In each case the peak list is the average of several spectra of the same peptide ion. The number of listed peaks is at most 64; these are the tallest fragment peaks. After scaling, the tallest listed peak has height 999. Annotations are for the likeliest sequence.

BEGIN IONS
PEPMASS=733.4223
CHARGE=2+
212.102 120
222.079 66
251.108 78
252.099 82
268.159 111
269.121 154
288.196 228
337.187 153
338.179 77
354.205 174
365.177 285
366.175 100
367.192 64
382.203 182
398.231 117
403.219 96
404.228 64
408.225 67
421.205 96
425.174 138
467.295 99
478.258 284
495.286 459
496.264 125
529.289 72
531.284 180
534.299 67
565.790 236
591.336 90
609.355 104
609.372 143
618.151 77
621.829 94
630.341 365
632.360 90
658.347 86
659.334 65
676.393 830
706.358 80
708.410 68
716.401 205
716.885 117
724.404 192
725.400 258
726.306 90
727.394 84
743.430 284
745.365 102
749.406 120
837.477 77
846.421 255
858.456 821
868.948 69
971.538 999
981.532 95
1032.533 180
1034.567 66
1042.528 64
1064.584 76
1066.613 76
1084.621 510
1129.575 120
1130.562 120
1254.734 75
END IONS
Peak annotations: 288.196 (y2 +IR) | 403.219 (y3 +D) | 531.284 (y4 +Q) | 630.341 (y5 +V) | 743.430 (y6 +I) | 858.456 (y7 +D) | 971.538 (y8 +I) | 1084.621 (y9 +I) | 1254.734 (y11 +GL) | 676.393 (y12(2+) +P) | 212.102 (b2 +NP) | 269.121 (b3 +G) | 382.203 (b4 +L) | 495.286 (b5 +I) | 1066.613 (y9-H2O) | 534.299 (y9-NH3(2+)) | 251.108 (b3-H2O) | 365.177 (b4-NH3) | 478.258 (b5-NH3) | 591.336 (b6-NH3) | 354.205 (a4) | 467.295 (a5) | 724.404 (p-H2O(2+)) | 268.159 (int(PGL)) | 609.355 (int(PGLIID)) | 366.175 (b4-NH3 iso1)
Putative peptide: NPGLIIDIVQDIR [99%]
Molecular formula: C65H112N18O20
Matched intensity: 63%
Backbone bonds with an ion: 11 of 12
Order taken from the database: I12-R13

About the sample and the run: Origin (species): Zea mays. Which fragmentation method? CID.